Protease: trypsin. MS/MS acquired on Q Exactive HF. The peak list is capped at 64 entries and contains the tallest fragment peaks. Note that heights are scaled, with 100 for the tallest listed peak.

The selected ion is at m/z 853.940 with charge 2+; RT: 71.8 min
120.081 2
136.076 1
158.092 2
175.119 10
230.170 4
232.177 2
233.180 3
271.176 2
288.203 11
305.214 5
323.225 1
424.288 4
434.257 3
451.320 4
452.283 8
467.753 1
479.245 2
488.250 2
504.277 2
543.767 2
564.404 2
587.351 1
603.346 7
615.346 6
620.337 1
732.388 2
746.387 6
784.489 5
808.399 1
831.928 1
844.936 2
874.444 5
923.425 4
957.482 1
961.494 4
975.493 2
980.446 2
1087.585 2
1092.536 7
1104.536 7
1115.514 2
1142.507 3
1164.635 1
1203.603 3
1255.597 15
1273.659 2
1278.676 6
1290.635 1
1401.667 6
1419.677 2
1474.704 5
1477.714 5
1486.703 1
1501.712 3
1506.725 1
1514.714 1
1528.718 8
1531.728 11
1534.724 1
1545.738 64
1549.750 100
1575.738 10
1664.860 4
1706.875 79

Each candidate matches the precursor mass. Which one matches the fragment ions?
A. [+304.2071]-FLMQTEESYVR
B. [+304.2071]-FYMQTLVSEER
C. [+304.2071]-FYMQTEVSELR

C = [+304.2071]-FYMQTEVSELR. How many b and y ions does each candidate match? 4 for A, 10 for B and 17 for C.

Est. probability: 0.99
Peak labels: y1+ = 175.119, y2+ = 288.203, y4+ = 504.277, y5+ = 603.346, y6+ = 732.388, y8+ = 961.494, y9+ = 1092.536, y10+ = 1255.597, b1+ = 452.283, b2+ = 615.346, b3+ = 746.387, b4+ = 874.444, b5+ = 975.493, b6+ = 1104.536, b7+ = 1203.603, b8+ = 1290.635, b9+ = 1419.677, y1-NH3+ = 158.092, y2-NH3+ = 271.176, b5-H2O+ = 957.482, b9-H2O+ = 1401.667, a1+ = 424.288, a2+ = 587.351, precursor-H2O++ = 844.936, precursor+ = 1706.875, immonium F = 120.081, immonium Y = 136.076, whole tag = 305.214